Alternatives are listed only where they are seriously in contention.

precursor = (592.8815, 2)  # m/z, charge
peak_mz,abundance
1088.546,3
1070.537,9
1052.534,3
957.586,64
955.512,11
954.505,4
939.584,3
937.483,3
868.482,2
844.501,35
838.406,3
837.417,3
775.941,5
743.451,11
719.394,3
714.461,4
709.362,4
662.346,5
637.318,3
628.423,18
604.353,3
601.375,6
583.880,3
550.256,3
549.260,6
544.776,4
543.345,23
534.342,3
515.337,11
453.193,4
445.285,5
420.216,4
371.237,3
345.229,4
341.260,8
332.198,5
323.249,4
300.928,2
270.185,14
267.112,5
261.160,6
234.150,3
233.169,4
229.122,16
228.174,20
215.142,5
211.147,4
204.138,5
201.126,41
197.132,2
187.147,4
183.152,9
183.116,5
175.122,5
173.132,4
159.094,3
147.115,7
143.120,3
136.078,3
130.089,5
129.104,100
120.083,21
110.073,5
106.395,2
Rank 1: VKLTDLGLGLR 0.99
Modifications: none | Calculated mass: 1183.7289 Da | Precursor error: +16.5 ppm | Intensity explained: 36%
Identified fragments: {"y1": 175.122, "b2-NH3": 211.147, "b2": 228.174, "b3-H2O": 323.249, "b3": 341.260, "y3": 345.229, "y5": 515.337, "y10-H2O++": 534.342, "y10++": 543.345, "parent-H2O++": 583.880, "y6": 628.423, "y7": 743.451, "y8": 844.501, "y9-H2O": 939.584, "y9": 957.586}
Probable co-eluting peptide: DILTEHEVQLGVIANK (3+, m/z 593.67): y1 147.115, b2 229.122, y2 261.160, y3 332.198, y4 445.285, y6 601.375, b6 709.362, y7 714.461, b7 838.406

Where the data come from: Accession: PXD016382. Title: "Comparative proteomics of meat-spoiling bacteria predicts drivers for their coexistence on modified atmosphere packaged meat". Conditions of this sample: material: bacterial cells; medium: meat simulation medium; time: exponential growth phase. The proteins had been digested by trypsin. The spectra come from Q Exactive HF-X, and fragmentation was by HCD.